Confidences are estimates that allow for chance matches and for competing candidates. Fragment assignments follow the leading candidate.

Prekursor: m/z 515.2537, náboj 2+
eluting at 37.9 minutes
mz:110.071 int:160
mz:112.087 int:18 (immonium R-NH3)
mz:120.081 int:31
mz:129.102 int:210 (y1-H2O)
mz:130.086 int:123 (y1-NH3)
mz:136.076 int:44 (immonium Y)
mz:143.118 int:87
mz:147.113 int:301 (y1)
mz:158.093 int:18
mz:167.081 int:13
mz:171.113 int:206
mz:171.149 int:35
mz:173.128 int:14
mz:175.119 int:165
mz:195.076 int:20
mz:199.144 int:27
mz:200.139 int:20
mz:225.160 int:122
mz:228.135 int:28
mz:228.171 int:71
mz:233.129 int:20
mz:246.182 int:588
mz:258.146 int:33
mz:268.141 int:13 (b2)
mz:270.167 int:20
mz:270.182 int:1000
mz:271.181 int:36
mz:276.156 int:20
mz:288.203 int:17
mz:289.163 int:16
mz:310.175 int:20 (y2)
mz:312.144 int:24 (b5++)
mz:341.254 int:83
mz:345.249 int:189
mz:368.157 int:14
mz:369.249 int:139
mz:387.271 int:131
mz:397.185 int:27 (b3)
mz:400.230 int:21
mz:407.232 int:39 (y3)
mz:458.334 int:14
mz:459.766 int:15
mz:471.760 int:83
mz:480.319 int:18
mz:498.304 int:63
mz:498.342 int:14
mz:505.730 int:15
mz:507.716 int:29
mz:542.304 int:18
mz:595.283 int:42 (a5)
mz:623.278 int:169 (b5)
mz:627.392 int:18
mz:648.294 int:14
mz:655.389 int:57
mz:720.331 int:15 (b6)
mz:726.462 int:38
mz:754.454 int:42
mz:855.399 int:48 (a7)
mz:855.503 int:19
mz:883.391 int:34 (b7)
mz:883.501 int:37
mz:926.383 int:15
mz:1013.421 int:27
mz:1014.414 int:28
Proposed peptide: [-17.0265]-QREPEPYK
Conf.: 0.98
Also possible: none close
Formula: C46H68N12O15
Matched intensity: 22%
Cleavages seen: 5 of 7
Protein: Large ribosomal subunit protein uL6 (rplF, A0A857DG94)
Species: Dehalobacter restrictus
Order taken from the database: Q1-R2, P4-E5
Likely interfering peptide: VAGYHSDYTEENR (3+, m/z 514.23): b2 171.11, y1 175.12, b3 228.14, y2 289.16, y5 648.29, y7 926.38, y8 1013.42

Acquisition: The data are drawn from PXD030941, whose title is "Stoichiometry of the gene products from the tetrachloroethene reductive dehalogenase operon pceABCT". Material from Dehalobacter restrictus was analysed. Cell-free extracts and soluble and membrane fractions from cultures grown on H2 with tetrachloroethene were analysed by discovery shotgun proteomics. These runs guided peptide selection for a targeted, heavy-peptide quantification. Proteins were cut into peptides with trypsin. Spectra were recorded on Orbitrap Exploris 480 using HCD fragmentation.